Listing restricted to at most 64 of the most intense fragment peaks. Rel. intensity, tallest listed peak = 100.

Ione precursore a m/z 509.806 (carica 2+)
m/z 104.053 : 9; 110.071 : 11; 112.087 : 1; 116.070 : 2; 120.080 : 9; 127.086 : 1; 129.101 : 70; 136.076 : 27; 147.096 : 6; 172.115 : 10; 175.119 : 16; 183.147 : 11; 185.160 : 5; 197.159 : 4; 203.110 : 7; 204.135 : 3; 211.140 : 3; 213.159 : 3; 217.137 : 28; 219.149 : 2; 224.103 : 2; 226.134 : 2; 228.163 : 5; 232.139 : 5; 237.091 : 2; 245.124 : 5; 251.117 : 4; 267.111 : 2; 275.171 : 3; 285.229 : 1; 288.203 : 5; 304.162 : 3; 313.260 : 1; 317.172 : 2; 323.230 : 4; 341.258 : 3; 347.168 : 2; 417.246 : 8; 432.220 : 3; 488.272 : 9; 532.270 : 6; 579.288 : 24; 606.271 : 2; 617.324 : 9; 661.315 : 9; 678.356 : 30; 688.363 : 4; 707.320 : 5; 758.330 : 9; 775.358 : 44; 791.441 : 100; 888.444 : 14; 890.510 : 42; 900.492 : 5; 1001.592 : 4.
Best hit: KVLVFQER, probability 99%
Mods: none; Calculated mass: 1017.5971 Da; Backbone bonds with an ion: 7 of 7; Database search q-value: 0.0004; Precursor neutral mass: 1017.597 Da
Fragment ions: 791.441 y6, 890.510 y7, 678.356 y5, 579.288 y4, 175.119 y1, 120.080 F immonium, 304.162 y2, 432.220 y3, 341.258 b3, 313.260 a3, 112.087 R-NH3 immonium

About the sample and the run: Peptides were produced with trypsin as the protease.